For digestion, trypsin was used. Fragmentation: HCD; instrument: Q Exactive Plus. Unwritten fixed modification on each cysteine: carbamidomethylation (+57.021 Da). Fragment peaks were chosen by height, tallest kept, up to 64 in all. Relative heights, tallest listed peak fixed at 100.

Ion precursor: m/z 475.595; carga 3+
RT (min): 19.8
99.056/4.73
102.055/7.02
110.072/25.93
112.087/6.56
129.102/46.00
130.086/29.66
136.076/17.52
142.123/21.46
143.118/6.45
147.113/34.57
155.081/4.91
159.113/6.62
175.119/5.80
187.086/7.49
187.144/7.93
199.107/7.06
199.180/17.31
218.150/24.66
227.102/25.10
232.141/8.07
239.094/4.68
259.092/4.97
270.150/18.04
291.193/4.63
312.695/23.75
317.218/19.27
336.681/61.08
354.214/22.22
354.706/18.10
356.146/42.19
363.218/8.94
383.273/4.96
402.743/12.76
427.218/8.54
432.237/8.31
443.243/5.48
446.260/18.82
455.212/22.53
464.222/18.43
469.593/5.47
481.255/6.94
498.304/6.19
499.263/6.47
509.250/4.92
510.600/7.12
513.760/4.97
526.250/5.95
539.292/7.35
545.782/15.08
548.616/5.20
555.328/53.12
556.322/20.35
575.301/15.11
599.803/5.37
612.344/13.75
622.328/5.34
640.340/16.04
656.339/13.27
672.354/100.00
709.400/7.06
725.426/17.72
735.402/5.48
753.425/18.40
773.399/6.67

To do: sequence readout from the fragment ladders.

The precursor's neutral mass is 1423.763 Da, given m/z 475.595 and charge 3+.

y series, C-terminal end first, starting from the mass of water plus a proton (19.018):
y1 147.113: +128.095 = K
y2 218.150: +71.037 = A
y3 317.218: +99.068 = V
y4 446.260: +129.042 = E
y5 575.301: +129.041 = E
y6 672.354: +97.053 = P
y7 773.399: +101.045 = T
Subtracting the last y ion from MH+: 651.37 = residues not identified by this step

b ladder, read from the N-terminal end, beginning with a proton (1.007):
b 383.273: +382.266 = residues not identified by this step
b 498.304: +115.031 = D
b 555.328: +57.024 = G
b 753.425: +198.097 = possibly P + T (order not shown)

Between the cleavages of b 555.328 and y 773.399, by the precursor mass: 97.05 = P

So far the sequence reads [382.266]DGPTPEEVAK, with masses in place of the unread parts.

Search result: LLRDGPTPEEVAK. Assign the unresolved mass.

Gap 382.266 -> LLR (382.269)
The peptide's calculated mass is 1423.767 Da.

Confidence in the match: near certain
Assignments:
  147.113 y1
  218.150 y2
  317.218 y3
  159.113 y3^2
  446.260 y4
  575.301 y5
  672.354 y6
  336.681 y6^2
  773.399 y7
  599.803 y11^2
  656.339 y12^2
  383.273 b3
  498.304 b4
  555.328 b5
  753.425 b7
  129.102 y1-H2O
  130.086 y1-NH3
  427.218 y8-NH3^2
  735.402 b7-H2O
  481.255 b9-H2O^2
  545.782 b10-H2O^2
  199.180 a2
  725.426 a7
  469.593 prec-H2O^3
  155.081 internal GP
  199.107 internal PT
  227.102 internal PE
  259.092 internal EE
  356.146 internal PEE
  455.212 internal PEEV
  526.250 internal PEEVA
  102.055 immonium E
  112.087 immonium R-NH3